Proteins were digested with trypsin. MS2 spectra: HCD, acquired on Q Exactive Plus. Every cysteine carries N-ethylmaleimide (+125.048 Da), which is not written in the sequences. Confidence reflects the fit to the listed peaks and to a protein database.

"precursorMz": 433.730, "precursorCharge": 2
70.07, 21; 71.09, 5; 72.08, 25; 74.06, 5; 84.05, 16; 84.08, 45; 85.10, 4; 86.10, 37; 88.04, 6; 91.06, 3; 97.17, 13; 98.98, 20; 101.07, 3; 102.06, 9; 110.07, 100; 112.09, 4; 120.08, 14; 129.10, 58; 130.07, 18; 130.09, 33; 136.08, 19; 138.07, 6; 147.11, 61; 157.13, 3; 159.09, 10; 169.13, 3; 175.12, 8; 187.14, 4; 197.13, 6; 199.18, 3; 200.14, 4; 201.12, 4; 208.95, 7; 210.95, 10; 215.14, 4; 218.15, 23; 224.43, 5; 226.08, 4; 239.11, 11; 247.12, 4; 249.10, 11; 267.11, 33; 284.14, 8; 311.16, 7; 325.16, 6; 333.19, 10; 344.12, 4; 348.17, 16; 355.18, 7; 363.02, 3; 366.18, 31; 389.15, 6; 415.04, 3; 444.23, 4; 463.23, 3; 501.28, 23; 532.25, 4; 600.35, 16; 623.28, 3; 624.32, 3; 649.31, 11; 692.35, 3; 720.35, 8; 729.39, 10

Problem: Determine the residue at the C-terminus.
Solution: Lysine [K].

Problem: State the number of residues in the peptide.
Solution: The peptide has 7 residues.

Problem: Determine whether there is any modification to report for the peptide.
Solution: None to report.

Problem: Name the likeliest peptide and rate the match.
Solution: {"HEVPWAK": "confident"}

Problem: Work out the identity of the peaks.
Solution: 70.07 (Imm-P), 72.08 (Imm-V), 84.05 (Imm-E-H2O), 84.08 (Imm-K-NH3), 102.06 (Imm-E), 110.07 (Imm-H), 129.10 (y1-H2O), 130.09 (y1-NH3), 147.11 (y1), 159.09 (Imm-W), 169.13 (internal VP-CO), 197.13 (internal VP), 200.14 (y2-H2O), 201.12 (y2-NH3), 218.15 (y2), 239.11 (a2), 249.10 (b2-H2O), 267.11 (b2), 284.14 (internal PW), 325.16 (b5++), 348.17 (b3-H2O), 355.18 (internal PWA), 366.18 (b3), 463.23 (b4), 501.28 (y4), 600.35 (y5), 649.31 (b5), 692.35 (a6), 720.35 (b6), 729.39 (y6)

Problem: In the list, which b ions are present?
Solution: b2, b3, b4, b5 and b6.

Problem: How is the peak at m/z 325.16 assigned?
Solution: Ion b5++ is the peak at m/z 325.16: the first 5 residues (HEVPW), charge 2+.